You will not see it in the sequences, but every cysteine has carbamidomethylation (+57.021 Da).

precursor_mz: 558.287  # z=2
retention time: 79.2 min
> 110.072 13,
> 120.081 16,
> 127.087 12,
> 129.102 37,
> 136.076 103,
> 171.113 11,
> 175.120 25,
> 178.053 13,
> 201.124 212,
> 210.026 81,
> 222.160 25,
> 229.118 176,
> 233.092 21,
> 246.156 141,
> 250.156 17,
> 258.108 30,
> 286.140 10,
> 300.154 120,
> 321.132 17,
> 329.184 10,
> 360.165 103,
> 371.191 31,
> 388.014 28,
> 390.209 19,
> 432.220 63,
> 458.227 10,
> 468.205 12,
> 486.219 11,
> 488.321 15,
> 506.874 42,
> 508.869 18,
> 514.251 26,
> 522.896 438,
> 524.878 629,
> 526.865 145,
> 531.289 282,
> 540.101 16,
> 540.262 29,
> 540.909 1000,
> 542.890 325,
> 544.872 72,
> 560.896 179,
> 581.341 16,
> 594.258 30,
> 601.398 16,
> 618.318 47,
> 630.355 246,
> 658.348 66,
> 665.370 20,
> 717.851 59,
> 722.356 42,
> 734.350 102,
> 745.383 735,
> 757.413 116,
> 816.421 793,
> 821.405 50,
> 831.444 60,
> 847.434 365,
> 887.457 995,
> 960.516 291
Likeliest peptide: DLAADVVADAR - very high
Monoisotopic mass: 1114.5619 Da
Backbone bonds with an ion: 8 of 10
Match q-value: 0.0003
Species: Chlamydomonas reinhardtii
Precursor neutral mass: 1114.559 Da
Order not fixed by the main ion series: D1-L2, A8-D9
Annotated peaks:
mz,ion
887.457,y_9
816.421,y_8
745.383,y_7
531.289,y_5
630.355,y_6
201.124,a_2
229.118,b_2
246.156,y_2
300.154,b_3
432.220,y_4
371.191,b_4
258.108,AAD internal
175.120,y_1
468.205,b_5-H2O
486.219,b_5
171.113,VA internal
286.140,ADV internal
458.227,a_5

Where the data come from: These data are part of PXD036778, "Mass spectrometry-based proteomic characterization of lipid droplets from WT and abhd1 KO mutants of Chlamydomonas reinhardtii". Species of origin: Chlamydomonas reinhardtii. The protease here was trypsin. The instrument was Q Exactive HF.